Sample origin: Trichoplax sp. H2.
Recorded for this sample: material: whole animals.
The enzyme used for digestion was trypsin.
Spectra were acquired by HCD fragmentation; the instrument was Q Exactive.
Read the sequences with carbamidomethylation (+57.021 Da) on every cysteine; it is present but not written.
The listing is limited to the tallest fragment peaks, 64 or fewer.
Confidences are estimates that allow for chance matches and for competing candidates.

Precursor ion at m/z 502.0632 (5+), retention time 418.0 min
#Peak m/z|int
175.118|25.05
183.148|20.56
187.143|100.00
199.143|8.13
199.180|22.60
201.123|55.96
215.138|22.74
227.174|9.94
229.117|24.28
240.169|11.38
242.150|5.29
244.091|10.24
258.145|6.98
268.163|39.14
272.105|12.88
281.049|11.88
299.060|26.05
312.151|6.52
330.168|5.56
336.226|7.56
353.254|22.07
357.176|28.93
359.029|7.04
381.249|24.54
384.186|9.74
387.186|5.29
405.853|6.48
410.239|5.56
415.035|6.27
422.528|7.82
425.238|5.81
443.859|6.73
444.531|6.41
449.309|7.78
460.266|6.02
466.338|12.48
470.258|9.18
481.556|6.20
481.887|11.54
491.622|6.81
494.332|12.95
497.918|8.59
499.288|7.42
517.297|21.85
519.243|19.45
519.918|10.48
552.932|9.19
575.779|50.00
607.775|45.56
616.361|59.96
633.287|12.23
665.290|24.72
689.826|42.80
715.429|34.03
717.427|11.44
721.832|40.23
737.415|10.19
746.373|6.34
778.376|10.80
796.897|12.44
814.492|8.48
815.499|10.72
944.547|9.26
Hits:
  GPILLQDITLIDHM[+15.9949]AHFDRER (99%)
Elemental formula: C110H176N32O33S; Calculated monoisotopic mass: 2505.2798 Da; Mass error: -0.1 ppm; Matched intensity: 37%; Bonds covered: 11 of 20; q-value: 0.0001; Protein match: Catalase (TRIADDRAFT_63434, B3SC13); Measured neutral mass: 2505.280 Da
Matched peaks:
y1: 175.118
a3: 240.169
b3: 268.163
a4: 353.254
internal LQD: 357.176
b4: 381.249
y10^3: 443.859
y3: 460.266
a5: 466.338
internal LLQD: 470.258
y11^3: 481.556
b5: 494.332
y13^3: 552.932
y9-64^2: 575.779
y9^2: 607.775
y10-64^2: 633.287
y10^2: 665.290
y11^2: 721.832
b7: 737.415
y12-64^2: 746.373
y12^2: 778.376